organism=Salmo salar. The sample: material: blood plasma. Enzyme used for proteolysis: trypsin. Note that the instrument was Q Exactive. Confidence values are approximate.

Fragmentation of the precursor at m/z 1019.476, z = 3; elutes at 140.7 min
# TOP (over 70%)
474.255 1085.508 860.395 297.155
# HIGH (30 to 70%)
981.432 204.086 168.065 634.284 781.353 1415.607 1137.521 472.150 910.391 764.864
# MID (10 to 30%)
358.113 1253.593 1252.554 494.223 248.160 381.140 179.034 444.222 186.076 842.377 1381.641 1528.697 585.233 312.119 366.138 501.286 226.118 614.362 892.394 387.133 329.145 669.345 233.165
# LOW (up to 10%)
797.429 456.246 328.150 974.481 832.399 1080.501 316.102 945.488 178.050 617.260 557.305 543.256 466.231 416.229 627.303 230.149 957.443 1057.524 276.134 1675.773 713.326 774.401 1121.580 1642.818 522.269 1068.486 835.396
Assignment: (-17.03)-QAEC(+57.02)LKFPQPAQFIYDGVAEFC(+57.02)PETK
Assignment confidence: 0.99
PTMs: cyclisation to pyroglutamate on the N-terminus, carbamidomethylation on C4 and carbamidomethylation on C22; Theoretical neutral mass: 3055.4096 Da; Explained intensity: 71%; Bond coverage: 20 of 25; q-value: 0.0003; Taxon: Salmo salar; Observed mass: 3055.406 Da; Stretches of unproven order: Q1-E3, P10-A11, P23-E24, T25-K26
Explained peaks: 226.118 int PQ, 230.149 y2-H2O, 248.160 y2, 276.134 int QF, 297.155 int QPA, 312.119 b3, 328.150 int PET, 387.133 int C(+57.02)PE, 444.222 int PAQF, 456.246 y4-H2O, 472.150 b4, 474.255 y4, 522.269 int PQPAQ, 543.256 b9(2+), 557.305 int PAQFI, 585.233 b5, 617.260 y5-NH3, 627.303 b11(2+), 634.284 y5, 713.326 b6, 764.864 b13(2+), 781.353 y6, 832.399 a7, 842.377 b7-H2O, 860.395 b7, 892.394 y7-H2O, 910.391 y7, 957.443 b8, 981.432 y8, 1068.486 b9-NH3, 1080.501 y9, 1085.508 b9, 1137.521 y10, 1252.554 y11, 1253.593 b11, 1381.641 b12, 1415.607 y12, 1675.773 y14